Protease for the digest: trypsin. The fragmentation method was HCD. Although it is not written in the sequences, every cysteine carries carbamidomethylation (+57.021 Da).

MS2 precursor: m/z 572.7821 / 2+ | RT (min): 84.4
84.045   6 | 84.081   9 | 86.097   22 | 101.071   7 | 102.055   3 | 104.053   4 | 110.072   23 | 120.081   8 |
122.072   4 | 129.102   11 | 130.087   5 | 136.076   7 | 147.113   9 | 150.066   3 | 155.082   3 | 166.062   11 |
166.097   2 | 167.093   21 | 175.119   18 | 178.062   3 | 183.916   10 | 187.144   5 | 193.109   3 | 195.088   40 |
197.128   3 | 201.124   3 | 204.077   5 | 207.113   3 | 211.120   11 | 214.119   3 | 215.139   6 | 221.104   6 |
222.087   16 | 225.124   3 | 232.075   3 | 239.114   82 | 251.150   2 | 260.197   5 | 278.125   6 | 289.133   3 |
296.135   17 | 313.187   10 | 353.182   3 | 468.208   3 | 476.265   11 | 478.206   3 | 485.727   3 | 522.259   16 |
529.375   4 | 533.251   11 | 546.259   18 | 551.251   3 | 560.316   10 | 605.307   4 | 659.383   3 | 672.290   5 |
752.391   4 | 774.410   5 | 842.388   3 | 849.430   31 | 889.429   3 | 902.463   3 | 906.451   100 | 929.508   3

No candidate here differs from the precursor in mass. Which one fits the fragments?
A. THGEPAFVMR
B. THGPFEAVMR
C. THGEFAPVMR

The answer is B, THGPFEAVMR.

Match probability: 0.99
Peaks accounted for: 84.045 = immonium E-H2O | 102.055 = immonium E | 104.053 = immonium M | 110.072 = immonium H | 120.081 = immonium F | 155.082 = GP internal | 167.093 = HG-CO internal | 175.119 = y(1) | 195.088 = HG internal | 211.120 = a(2) | 221.104 = b(2)-H2O | 239.114 = b(2) | 278.125 = b(3)-H2O | 289.133 = y(2)-NH3 | 296.135 = b(3) | 476.265 = y(4) | 485.727 = b(9)++ | 522.259 = y(9)++ | 605.307 = y(5) | 849.430 = y(7) | 889.429 = y(8)-NH3 | 906.451 = y(8)